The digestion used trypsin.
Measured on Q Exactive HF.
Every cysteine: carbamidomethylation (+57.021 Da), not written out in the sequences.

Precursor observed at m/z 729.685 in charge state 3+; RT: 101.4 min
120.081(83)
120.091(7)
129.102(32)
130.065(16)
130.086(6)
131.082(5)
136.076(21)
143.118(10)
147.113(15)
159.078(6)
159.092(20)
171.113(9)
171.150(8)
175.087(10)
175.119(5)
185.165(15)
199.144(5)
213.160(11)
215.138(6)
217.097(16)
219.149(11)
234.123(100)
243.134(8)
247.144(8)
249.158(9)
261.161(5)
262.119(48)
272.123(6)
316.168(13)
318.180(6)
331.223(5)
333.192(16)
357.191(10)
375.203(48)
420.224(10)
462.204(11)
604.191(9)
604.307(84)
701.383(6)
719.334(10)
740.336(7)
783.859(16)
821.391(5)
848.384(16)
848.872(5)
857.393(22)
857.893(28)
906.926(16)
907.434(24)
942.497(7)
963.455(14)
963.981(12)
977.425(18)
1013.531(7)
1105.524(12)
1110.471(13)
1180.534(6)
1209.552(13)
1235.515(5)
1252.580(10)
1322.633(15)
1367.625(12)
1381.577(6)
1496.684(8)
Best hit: not identified
Precursor neutral mass: 2186.033 Da